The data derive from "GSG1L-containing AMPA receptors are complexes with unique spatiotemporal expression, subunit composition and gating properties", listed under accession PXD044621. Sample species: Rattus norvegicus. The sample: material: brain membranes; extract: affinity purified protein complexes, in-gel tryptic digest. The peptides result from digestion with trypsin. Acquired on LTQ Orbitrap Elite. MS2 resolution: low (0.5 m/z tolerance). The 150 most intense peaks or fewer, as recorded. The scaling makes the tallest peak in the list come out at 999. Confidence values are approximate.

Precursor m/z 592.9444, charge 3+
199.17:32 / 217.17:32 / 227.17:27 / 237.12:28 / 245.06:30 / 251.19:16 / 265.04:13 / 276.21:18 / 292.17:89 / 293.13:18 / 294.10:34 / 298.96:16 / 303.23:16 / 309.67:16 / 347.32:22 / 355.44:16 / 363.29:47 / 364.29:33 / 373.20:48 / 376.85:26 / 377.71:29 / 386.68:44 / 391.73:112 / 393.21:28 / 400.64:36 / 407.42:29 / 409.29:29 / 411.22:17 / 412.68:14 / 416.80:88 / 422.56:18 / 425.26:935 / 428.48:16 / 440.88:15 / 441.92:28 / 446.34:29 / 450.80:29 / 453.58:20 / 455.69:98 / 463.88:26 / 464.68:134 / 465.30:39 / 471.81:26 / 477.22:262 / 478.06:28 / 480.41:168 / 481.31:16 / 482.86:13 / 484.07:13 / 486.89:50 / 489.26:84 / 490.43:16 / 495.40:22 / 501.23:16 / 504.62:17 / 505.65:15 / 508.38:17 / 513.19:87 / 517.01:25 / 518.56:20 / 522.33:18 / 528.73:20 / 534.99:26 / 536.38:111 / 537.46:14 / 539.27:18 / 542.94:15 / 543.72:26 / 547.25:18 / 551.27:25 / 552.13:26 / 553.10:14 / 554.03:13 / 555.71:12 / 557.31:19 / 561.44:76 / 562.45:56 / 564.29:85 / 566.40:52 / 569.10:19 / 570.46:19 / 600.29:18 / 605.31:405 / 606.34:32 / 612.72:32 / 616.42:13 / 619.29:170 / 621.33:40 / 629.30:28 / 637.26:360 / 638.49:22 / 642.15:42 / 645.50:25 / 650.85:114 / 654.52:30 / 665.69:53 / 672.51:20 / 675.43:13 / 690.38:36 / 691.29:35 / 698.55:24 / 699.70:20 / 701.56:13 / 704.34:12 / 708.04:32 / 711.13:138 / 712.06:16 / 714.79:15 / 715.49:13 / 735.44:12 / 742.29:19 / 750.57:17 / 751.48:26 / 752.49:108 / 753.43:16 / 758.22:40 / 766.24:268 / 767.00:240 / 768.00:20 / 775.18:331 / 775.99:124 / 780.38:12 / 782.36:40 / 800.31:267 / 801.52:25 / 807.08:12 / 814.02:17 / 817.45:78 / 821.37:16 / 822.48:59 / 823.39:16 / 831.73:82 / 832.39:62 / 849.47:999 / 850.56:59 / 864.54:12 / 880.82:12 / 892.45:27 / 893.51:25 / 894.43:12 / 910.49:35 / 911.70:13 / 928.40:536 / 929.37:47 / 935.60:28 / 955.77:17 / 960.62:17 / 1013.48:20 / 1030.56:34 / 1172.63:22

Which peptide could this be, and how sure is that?
KDYETYQPFQNSTR
Confidence in the match: firm, 99%

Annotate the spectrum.
y7 = 849.47, y7^2 = 425.26, b7 = 928.40, y5 = 605.31, b5 = 637.26, b6 = 800.31, y4 = 477.22, b5-18 = 619.29, y8-18^2 = 480.41, b7^2 = 464.68, b10^2 = 650.85, b4 = 536.38, y6 = 752.49, b7-18^2 = 455.69, b8^2 = 513.19, y8^2 = 489.26, y7 iso1 = 850.56, b7 iso1 = 929.37, y3 = 363.29, b6-18 = 782.36, y10^2 = 621.33, y5 iso1 = 606.34, y4 iso1 = 478.06, b12^2 = 751.48, b9 = 1172.63, y6 iso1 = 753.43, b4 iso1 = 537.46

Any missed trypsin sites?
1, after K1.